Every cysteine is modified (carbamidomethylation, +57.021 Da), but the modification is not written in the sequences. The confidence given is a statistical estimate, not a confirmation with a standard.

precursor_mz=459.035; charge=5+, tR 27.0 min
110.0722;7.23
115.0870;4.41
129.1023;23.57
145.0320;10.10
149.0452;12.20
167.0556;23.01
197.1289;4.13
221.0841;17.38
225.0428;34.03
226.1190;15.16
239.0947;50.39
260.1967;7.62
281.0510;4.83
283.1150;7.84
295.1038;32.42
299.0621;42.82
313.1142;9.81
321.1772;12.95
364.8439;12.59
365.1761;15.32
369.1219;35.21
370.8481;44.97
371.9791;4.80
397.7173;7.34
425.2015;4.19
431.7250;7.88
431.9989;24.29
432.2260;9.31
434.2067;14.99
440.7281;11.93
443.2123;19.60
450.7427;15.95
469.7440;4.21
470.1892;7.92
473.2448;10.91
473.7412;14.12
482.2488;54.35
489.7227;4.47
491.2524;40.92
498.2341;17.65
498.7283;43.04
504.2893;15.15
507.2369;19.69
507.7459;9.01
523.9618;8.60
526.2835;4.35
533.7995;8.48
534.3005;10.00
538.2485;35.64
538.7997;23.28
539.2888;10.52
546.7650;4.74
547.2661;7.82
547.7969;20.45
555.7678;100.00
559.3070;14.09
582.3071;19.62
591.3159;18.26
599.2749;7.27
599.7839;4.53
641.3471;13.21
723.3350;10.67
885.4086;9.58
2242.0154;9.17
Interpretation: KSTLEPHSTLSPQEDHSNRK
Estimated probability: 0.90
Other candidates: none in contention
Modified residues: none; Monoisotopic mass: 2290.1302 Da; Matched intensity: 51%; Backbone bonds with an ion: 9 of 19; From protein: Centrosome-associated protein 350 (CEP350, Q5VT06); Taxon: Homo sapiens; Stretches of unproven order: K1-E5, P6-S8, E14-D15, S17-K20
Peak labels: y9²⁺ (555.7678), b9-H2O²⁺ (482.2488), y9³⁺ (370.8481), y8-NH3²⁺ (498.7283), b9²⁺ (491.2524), y1-H2O (129.1023), b10²⁺ (547.7969), y8²⁺ (507.2369), b11-H2O²⁺ (582.3071), y7²⁺ (443.2123), b11²⁺ (591.3159), y8-H2O²⁺ (498.2341), internal PQ (226.1190), y4 (504.2893), y7-H2O²⁺ (434.2067), b5 (559.3070), y5 (641.3471), y5²⁺ (321.1772), b8²⁺ (440.7281), b10-NH3²⁺ (539.2888), y7 (885.4086), internal PQED (470.1892), b8-H2O²⁺ (431.7250), y10²⁺ (599.2749), immonium H (110.0722), y9-H2O²⁺ (546.7650)

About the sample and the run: The sample derives from Homo sapiens. For digestion, trypsin was used. Tandem mass spectra were obtained by HCD.